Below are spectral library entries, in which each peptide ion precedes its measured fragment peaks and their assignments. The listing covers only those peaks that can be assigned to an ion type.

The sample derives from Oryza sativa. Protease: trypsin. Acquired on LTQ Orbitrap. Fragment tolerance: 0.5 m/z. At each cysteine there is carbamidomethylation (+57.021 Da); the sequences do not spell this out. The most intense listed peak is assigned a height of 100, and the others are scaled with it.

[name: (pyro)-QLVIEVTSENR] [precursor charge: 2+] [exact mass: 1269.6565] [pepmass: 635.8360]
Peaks
272.1 : 4 y2-NH3
289.2 : 11 y2
418.3 : 12 y3
437.0 : 23 b4
474.3 : 10 y8 2+
487.2 : 7 y4-H2O
505.1 : 36 y4
566.2 : 30 b5
588.2 : 5 y5-H2O
589.2 : 6 y5-NH3
606.3 : 100 y5
607.4 : 6 y5 isotope
626.8 : 15 prec-H2O 2+
688.4 : 5 y6-NH3
705.5 : 51 y6
766.2 : 30 b7
817.2 : 6 y7-NH3
834.5 : 61 y7
930.4 : 5 y8-NH3
947.5 : 9 y8
$$$$
Confidence: 99%